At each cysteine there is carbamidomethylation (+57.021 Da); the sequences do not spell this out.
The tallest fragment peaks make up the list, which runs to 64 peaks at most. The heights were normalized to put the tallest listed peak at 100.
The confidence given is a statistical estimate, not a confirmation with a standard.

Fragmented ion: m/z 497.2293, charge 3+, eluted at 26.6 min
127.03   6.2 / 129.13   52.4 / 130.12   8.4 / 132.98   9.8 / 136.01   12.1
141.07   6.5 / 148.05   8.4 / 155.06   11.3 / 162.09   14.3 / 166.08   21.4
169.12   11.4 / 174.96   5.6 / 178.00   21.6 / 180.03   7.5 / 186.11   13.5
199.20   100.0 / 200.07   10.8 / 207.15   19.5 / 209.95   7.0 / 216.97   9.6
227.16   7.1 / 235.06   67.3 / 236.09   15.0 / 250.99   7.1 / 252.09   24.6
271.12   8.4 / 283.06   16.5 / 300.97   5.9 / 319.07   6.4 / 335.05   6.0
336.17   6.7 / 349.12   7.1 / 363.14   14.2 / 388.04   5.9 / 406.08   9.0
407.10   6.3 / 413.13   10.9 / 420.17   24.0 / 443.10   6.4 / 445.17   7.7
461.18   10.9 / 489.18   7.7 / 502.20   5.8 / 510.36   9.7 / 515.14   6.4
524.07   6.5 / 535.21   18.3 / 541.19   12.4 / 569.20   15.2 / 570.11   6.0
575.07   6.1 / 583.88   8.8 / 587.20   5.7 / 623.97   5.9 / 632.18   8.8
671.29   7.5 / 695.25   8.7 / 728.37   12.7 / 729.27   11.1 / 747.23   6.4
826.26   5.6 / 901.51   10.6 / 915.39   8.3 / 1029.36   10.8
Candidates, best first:
1) LIPHNGYCDGKSE [0.99]
Modifications: only the fixed ones
Calculated monoisotopic mass: 1488.6667 Da
Intensity explained: 39%
Cleavages seen: 10 of 12
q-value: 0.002
Specificity: one end was not made by the enzyme
Stretches of unproven order: G6-Y7
Fragment assignments:
Y immonium: 136.01
y1: 148.05
a2: 199.20
y2-H2O: 216.97
b2: 227.16
y2: 235.06
y3: 363.14
y4: 420.17
b4: 461.18
y9++: 515.14
y5: 535.21
y10++: 583.88
y11++ or b6: 632.18
y6: 695.25
y8: 915.39
y9: 1029.36

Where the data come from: Digestion was done with trypsin. How were the ions fragmented? By HCD. Fragment masses are of low resolution, good to about 0.5 m/z.